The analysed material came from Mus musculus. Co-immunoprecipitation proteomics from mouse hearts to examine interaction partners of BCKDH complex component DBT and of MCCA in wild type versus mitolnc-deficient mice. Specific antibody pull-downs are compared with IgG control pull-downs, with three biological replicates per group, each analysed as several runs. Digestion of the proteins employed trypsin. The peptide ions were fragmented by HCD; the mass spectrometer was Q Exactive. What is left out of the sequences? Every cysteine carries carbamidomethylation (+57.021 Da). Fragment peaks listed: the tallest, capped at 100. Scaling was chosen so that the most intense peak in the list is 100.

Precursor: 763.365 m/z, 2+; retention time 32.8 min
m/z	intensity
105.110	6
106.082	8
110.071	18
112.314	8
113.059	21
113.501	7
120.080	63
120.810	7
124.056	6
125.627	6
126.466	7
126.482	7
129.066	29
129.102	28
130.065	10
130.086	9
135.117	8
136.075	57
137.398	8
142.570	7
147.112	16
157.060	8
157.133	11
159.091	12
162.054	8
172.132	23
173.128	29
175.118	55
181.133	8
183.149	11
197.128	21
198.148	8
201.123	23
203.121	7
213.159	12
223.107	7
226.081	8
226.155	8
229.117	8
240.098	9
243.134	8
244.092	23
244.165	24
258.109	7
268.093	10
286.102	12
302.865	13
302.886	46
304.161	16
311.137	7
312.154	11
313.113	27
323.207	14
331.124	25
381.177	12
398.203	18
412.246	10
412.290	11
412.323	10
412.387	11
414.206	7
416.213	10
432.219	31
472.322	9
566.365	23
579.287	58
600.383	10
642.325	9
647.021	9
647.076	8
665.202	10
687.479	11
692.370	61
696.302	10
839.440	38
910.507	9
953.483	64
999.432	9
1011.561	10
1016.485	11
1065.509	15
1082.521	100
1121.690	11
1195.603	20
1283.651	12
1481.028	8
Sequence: GADSLENFLFQER [0.99]
Mods: none
Chemical formula: C67H100N18O23
Calculated monoisotopic mass: 1524.7209 Da
Intensity explained: 47%
Bonds covered: 11 of 12
Annotation:
175.118,y1
304.161,y2
432.219,y3
579.287,y4
692.370,y5
839.440,y6
953.483,y7
1082.521,y8
1195.603,y9
129.066,b2
244.092,b3
331.124,b4
414.206,y3-H2O
226.081,b3-H2O
313.113,b4-H2O
173.128,int SL-CO
201.123,int SL
240.098,int QE-H2O
243.134,int LE
258.109,int QE
120.080,imm. F